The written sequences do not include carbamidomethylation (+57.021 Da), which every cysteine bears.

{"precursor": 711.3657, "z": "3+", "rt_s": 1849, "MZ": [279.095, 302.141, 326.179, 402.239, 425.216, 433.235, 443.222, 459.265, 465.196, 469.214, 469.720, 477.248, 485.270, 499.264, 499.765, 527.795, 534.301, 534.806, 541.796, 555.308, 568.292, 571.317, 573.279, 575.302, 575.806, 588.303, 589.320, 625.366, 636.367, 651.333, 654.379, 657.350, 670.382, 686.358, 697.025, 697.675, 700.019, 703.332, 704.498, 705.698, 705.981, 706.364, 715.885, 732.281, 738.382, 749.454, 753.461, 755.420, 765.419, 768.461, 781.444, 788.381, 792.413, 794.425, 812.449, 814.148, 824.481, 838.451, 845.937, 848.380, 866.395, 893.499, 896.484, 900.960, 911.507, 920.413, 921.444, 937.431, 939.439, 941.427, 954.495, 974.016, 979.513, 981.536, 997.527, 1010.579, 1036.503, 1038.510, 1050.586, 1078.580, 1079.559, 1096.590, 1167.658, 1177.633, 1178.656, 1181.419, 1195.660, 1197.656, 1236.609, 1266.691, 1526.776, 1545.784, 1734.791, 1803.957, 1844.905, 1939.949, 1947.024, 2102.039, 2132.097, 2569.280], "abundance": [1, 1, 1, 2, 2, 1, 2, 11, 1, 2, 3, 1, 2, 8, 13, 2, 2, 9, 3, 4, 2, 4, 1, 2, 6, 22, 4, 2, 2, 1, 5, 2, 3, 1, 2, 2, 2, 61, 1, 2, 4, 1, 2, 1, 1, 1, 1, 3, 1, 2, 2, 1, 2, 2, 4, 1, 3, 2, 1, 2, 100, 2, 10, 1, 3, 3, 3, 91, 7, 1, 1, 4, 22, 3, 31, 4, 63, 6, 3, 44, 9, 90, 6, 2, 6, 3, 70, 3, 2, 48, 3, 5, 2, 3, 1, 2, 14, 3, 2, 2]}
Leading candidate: NAGSLKPLDTVVAYDEGNLR
How sure: 99%
Modified residues: none; Molecular formula: C92H150N26O32; Explained intensity: 83%; Bonds covered: 15 of 19; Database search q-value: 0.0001; Source protein: NAD(P)-binding protein (PDIGIT_LOCUS2719, A0A9W4XR56); Residues: 129-148; Taxon: Periconia digitata; Order taken from the database: N1-A2, G3-L5, P7-L8
Assigned peaks: 402.24 y3 +NLR | 459.27 y4 +G | 588.30 y5 +E | 703.33 y6 +D | 866.40 y7 +Y | 937.43 y8 +A | 469.21 y8^2+ | 1036.50 y9 +V | 568.29 y10^2+ +V | 1236.61 y11 +T | 1947.02 y18 | 974.02 y18^2+ | 443.22 b5 | 571.32 b6 +K | 781.44 b8 +PL | 896.48 b9 +D | 997.53 b10 +T | 499.26 b10^2+ | 1096.59 b11 +V | 1195.66 b12 +V | 1266.69 b13 +A | 1844.91 b18 | 979.51 b19^2+ +L | 848.38 y7-18 | 920.41 y8-17 | 425.22 b5-18 | 651.33 b7-17 | 326.18 b7-17^2+ | 1078.58 b11-18 | 1079.56 b11-17 | 1177.63 b12-18 | 1178.66 b12-17 | 589.32 b12-18^2+ | 706.36 b14-18^2+ | 1526.78 b15-18 | 1939.95 b19-18 | 753.46 a8 | 1167.66 a12 | 705.70 p-17^3+ | 2132.10 p | 279.10 int. YD

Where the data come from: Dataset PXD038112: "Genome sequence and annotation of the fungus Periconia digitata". Organism: Periconia digitata. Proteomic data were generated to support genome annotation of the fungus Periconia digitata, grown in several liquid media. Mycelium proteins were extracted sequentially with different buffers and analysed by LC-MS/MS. Mycelium ground in liquid nitrogen, sequential Tris/NaCl/urea/guanidine extraction, reduction, alkylation, trypsin digestion, C18 cleanup; nanoUHPLC timsTOF Pro PASEF DDA, Aurora C18 column, 57 min gradient. Protease for the digest: trypsin. Recorded on timsTOF Pro.